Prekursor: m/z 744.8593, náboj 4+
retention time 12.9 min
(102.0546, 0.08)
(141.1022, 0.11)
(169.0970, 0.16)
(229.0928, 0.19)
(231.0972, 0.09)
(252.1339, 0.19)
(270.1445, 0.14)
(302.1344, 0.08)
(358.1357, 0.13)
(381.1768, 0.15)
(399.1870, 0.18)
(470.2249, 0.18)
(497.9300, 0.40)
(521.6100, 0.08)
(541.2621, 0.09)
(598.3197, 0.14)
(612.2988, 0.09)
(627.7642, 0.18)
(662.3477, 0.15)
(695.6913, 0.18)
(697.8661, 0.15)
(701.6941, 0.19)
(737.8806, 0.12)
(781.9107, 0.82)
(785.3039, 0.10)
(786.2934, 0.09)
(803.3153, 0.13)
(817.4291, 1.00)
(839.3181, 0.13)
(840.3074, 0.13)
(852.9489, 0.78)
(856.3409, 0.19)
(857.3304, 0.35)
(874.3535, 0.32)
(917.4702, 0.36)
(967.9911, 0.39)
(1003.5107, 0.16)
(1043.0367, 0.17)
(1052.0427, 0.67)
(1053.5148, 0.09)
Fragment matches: 598.32 = y12++; 662.35 = y13++ +Q; 697.87 = y14++ +A; 497.93 = y15+++ +P; 781.91 = y16++ +A; 521.61 = y16+++; 817.43 = y17++ +A; 852.95 = y18++ +A; 917.47 = y19++ +E; 967.99 = y20++ +T; 1003.51 = y21++ +A; 1052.04 = y22++ +P; 701.69 = y22+++; 229.09 = b2 +NN; 358.14 = b3 +E; 803.32 = b7; 874.35 = b8 +A; 737.88 = y15-NH3++; 1043.04 = y22-H2O++; 785.30 = b7-H2O; 786.29 = b7-NH3; 856.34 = b8-H2O; 857.33 = b8-NH3; 141.10 = internal AP-CO; 169.10 = internal AP; 231.10 = internal ET; 252.13 = internal TAP-H2O; 270.14 = internal TAP; 302.13 = internal ATE; 399.19 = internal PATE; 470.22 = internal PATEA; 541.26 = internal PATEAA; 102.05 = imm. E
Proposed peptide: NNETENTAPATEAAAPAQAQQPATGGRGPR, 90%
Mods: none
Chemical formula: C120H194N42O47
Precursor error: -0.0 ppm
Matched intensity: 90%
Backbone bonds with an ion: 14 of 29
Taxon: Akkermansia muciniphila
Neutral mass: 2975.408 Da
Stretches of unproven order: T4-T7, A19-R30

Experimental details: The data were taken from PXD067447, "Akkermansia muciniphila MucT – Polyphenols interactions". Organism: Akkermansia muciniphila ATCC BAA-835. Sample details: strain: MucT (ATCC BAA-835); material: cells; medium: basal medium; treatment: vehicle control; time: 21 h. The sample was digested using trypsin. Instrument: Orbitrap Exploris 480 (fragmentation by HCD).